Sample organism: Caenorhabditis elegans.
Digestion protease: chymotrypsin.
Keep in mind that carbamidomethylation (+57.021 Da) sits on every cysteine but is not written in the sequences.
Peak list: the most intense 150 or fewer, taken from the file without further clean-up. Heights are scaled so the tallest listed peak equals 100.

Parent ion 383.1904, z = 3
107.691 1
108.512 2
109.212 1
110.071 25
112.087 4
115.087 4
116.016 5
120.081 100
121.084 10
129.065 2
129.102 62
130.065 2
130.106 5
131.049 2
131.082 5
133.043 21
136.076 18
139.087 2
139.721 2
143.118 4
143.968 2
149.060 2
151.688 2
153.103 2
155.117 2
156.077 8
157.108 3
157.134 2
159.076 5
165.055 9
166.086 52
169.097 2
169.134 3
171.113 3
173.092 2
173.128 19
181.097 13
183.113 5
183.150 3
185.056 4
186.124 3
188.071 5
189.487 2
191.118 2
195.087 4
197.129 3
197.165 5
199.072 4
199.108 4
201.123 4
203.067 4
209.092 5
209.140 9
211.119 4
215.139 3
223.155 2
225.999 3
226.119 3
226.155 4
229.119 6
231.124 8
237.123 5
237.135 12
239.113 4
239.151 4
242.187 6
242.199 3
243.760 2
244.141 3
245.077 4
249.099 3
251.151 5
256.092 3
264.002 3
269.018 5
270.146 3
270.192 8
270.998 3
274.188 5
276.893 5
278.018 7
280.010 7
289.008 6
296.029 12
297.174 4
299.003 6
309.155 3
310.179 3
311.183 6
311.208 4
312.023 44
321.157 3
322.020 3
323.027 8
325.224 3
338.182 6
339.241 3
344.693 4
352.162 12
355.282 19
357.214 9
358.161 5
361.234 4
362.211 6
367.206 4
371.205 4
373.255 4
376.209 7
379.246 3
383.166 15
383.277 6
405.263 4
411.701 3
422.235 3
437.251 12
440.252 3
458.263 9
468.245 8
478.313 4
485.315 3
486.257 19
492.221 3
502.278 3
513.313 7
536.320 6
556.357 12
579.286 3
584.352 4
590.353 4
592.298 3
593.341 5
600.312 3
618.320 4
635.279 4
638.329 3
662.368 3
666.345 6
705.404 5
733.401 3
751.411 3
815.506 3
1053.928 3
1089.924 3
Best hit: LKHVDSACAF [confident]
Calculated monoisotopic mass: 1146.5492 Da
Precursor error: +0.2 ppm
Explained intensity: 27%
Backbone bonds with an ion: 7 of 9
From protein: Probable delta-1-pyrroline-5-carboxylate synthase (alh-13, P54889)
Protein positions: 707-716
Residues the ladder does not order: L1-K2, S6-A7
Interpreted peaks: 110.071 = immonium H | 120.081 = immonium F | 121.084 = immonium F M+1 | 133.043 = immonium C(cam) | 166.086 = y_1 | 237.123 = y_2 | 242.187 = b_2 | 297.174 = b_5²⁺ | 352.162 = internal-HVD | 361.234 = b_3-H2O | 367.206 = b_7-H2O²⁺ | 376.209 = b_7²⁺ | 379.246 = b_3 | 478.313 = b_4 | 593.341 = b_5 | 662.368 = b_6-H2O | 733.401 = b_7-H2O | 751.411 = b_7